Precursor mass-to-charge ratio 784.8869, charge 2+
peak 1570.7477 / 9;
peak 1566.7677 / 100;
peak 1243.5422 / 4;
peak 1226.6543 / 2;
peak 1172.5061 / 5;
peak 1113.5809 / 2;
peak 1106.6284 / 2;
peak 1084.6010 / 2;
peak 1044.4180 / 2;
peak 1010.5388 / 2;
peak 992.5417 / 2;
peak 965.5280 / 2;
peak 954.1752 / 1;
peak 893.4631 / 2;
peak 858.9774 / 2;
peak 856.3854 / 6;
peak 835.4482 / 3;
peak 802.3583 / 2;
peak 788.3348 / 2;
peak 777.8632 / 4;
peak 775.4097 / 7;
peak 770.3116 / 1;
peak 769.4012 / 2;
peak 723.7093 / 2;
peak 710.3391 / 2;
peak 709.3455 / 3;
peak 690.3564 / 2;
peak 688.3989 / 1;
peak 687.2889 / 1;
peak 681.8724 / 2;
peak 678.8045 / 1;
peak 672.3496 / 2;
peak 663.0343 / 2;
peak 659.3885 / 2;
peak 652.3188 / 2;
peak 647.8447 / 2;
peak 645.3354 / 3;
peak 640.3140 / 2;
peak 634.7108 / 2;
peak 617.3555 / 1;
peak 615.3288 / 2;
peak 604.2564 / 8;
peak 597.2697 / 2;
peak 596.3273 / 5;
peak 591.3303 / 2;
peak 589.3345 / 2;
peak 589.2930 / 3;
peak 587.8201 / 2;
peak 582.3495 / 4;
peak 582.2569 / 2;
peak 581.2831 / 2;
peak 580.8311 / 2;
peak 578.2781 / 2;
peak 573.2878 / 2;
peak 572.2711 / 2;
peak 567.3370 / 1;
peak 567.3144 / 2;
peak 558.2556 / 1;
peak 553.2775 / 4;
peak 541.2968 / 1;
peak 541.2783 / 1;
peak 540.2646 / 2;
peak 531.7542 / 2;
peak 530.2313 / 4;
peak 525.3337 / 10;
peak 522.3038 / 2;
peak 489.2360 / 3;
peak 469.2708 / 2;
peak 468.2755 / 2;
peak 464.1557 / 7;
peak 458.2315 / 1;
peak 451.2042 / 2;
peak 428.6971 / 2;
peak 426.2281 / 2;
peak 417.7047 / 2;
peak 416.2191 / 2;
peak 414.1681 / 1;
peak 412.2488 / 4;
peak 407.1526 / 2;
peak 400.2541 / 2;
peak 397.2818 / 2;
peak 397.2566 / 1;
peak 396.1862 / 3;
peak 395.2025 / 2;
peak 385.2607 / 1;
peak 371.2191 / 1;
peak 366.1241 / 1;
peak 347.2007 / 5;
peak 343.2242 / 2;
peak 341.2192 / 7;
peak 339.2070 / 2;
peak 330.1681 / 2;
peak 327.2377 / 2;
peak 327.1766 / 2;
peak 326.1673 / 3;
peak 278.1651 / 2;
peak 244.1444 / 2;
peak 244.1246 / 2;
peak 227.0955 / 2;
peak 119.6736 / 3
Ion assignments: 525.33 b(6), 464.16 y(4), 856.39 y(8), 1172.51 y(12), 582.35 b(7), 1243.54 y(13), 397.28 b(4), 428.70 y(8)(2+), 992.54 b(11), 678.80 y(14)(2+)
Peptide: VIIAGAGMAAHLPGMC[+57.0215]
Confidence: moderate

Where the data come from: The digesting enzyme was trypsin.